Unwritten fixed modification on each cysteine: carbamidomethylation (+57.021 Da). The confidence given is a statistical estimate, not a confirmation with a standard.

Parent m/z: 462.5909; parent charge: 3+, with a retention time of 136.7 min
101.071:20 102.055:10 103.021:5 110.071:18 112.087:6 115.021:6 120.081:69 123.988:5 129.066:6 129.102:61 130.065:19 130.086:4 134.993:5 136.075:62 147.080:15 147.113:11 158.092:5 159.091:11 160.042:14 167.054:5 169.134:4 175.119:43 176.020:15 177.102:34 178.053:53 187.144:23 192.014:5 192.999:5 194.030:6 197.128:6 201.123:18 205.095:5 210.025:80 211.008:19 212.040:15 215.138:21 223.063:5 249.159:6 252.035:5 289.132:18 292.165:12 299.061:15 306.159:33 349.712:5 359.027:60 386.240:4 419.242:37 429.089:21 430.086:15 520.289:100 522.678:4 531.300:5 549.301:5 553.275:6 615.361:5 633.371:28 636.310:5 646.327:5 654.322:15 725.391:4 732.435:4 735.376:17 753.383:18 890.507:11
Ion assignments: [(175.12, "y1 +R"), (306.16, "y2 +M"), (419.24, "y3 +L"), (520.29, "y4 +T"), (633.37, "y5 +L"), (732.44, "y6 +V"), (890.51, "y8 +GT"), (205.10, "b2 +GF"), (553.28, "b5 +YKG"), (654.32, "b6 +T"), (753.38, "b7 +V"), (158.09, "y1-NH3"), (289.13, "y2-NH3"), (615.36, "y5-H2O"), (636.31, "b6-H2O"), (735.38, "b7-H2O"), (177.10, "a2"), (725.39, "a7"), (187.14, "internal LT-CO"), (197.13, "internal LT-H2O"), (201.12, "internal TV"), (215.14, "internal LT"), (292.17, "internal YK"), (386.24, "internal KGTV"), (112.09, "imm R-NH3"), (120.08, "imm F"), (136.08, "imm Y")]
Shortlist:
1) GFYKGTVLTLMR [confident, 99%]
Intensity explained: 52%
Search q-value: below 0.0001
Protein's organism: Mus musculus
Residues whose order the peaks leave open: G1-F2, Y3-K4

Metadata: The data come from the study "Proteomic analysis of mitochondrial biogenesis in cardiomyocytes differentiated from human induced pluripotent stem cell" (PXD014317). Organisms in this study: Homo sapiens and Mus musculus. Cleavage enzyme: trypsin. The spectra were recorded on Q Exactive.